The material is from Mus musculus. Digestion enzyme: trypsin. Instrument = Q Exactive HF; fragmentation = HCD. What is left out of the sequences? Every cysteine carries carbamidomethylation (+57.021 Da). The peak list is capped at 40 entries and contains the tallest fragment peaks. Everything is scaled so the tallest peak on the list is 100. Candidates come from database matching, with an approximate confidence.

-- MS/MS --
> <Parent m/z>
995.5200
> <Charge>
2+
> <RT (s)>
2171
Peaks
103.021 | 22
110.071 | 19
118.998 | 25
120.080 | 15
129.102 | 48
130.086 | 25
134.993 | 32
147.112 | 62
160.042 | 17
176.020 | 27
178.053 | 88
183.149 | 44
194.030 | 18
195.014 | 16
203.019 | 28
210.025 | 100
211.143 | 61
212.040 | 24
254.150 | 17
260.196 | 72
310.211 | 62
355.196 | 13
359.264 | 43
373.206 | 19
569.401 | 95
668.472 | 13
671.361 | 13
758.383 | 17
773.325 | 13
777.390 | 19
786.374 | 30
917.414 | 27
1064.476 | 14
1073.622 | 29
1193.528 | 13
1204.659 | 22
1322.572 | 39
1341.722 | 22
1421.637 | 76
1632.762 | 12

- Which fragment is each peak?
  {"Imm-H": 110.07, "Imm-F": 120.08, "y1-H2O+": 129.10, "y1-NH3+": 130.09, "y1+": 147.11, "int(PI-CO)": 183.15, "int(PI)": 211.14, "b3-H2O+": 254.15, "y2+": 260.20, "int(VPI)": 310.21, "b4-H2O+": 355.20, "y3+": 359.26, "b4+": 373.21, "y5+": 569.40, "y6+": 668.47, "y11++": 671.36, "a7+": 758.38, "b7+": 786.37, "b8+": 917.41, "b9+": 1064.48, "y9+": 1073.62, "b10+": 1193.53, "y10+": 1204.66, "b11+": 1322.57, "y11+": 1341.72, "b12+": 1421.64}

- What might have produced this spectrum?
  ASITFEHMFEEVPIVIK [firm, 99%]

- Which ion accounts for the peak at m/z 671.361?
  m/z 671.361 is due to y11++, that is, the last 11 residues (HMFEEVPIVIK), charge 2+.

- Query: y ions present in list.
  y1, y2, y3, y5, y6, y9, y10 and y11.

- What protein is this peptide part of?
  Eukaryotic translation initiation factor 3 subunit H (Eif3h, Q91WK2), residues 190 to 206.